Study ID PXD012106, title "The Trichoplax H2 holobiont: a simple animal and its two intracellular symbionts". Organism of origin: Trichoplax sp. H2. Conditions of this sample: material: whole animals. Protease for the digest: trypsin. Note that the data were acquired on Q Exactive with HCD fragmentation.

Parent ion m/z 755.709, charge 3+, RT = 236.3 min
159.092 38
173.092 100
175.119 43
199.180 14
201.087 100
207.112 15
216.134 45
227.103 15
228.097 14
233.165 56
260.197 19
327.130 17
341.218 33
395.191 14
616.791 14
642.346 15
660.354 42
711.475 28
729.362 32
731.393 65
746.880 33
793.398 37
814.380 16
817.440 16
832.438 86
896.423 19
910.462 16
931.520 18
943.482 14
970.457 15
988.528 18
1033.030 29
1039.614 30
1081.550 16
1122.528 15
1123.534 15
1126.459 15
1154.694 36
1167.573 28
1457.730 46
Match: AESSAFSKPN(deam)AWGVTAGDDLLK - very likely
Modifications: deamidation on N10
Chemical formula: C100H153N25O35
Explained intensity: 54%
Bond coverage: 9 of 21
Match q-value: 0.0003
Protein: Hcy-binding domain-containing protein (TRIADDRAFT_63716, B3RR62)
Neutral mass: 2264.105 Da
Residues whose order the peaks leave open: A1-E2, S3-A5, F6-K8, P9-W12, G17-L20, L21-K22
Ions assigned: 159.092 Imm-W, 173.092 a2, 201.087 b2, 216.134 int SK, 260.197 y2, 642.346 y6-H2O, 660.354 y6, 729.362 y14^2, 731.393 y7, 832.438 y8, 910.462 y17^2, 931.520 y9, 988.528 y10, 1033.030 y20^2, 1457.730 y14